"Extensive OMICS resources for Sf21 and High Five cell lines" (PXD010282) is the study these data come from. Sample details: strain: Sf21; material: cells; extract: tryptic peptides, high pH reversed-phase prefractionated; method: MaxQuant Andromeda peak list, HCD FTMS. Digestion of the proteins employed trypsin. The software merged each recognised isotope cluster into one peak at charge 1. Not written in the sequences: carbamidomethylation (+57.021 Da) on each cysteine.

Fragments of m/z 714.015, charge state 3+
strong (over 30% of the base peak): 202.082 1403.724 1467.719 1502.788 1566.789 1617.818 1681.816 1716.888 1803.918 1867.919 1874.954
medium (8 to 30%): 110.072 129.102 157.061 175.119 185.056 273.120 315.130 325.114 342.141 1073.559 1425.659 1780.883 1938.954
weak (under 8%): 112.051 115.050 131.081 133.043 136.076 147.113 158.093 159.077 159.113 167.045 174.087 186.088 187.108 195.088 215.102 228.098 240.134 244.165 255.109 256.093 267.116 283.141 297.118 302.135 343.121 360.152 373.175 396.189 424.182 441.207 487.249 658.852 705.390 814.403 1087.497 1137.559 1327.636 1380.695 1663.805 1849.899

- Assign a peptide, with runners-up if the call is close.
  SNASVDVSSRPSM[Oxidation]TTQSTLR
Certainty: 0.99

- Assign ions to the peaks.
  int AS-CO: 131.08
y1-NH3: 158.09
int AS: 159.08
int SV-CO: 159.11
a2: 174.09
y1: 175.12
b2-NH3: 185.06
int NA: 186.09
int SV: 187.11
b2: 202.08
int VD: 215.10
b3-H2O: 255.11
b3-NH3: 256.09
b3: 273.12
int SVD: 302.14
b4-H2O: 342.14
b4: 360.15
int ASVD: 373.18
b5-H2O: 441.21
y6: 705.39
y10-CH4SO: 1073.56
y10: 1137.56
y12: 1380.70
y13-CH4SO: 1403.72
y13: 1467.72
y14-CH4SO: 1502.79
y14: 1566.79
y15-CH4SO: 1617.82
y15-H2O: 1663.81
y15: 1681.82
y16-CH4SO: 1716.89
y16: 1780.88
y17-CH4SO: 1803.92
y17-H2O: 1849.90
y17: 1867.92
y18-CH4SO: 1874.95
y18: 1938.95

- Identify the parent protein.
  Serine/arginine repetitive matrix protein 2 (LOC118270277, A0A9R0EKP6, Spodoptera frugiperda), residues 580 to 599; the same sequence is also encoded elsewhere (other genes: 1).

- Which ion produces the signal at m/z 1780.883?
  m/z 1780.883: y16, the last 16 residues (VDVSSRPSMTTQSTLR), charge 1+.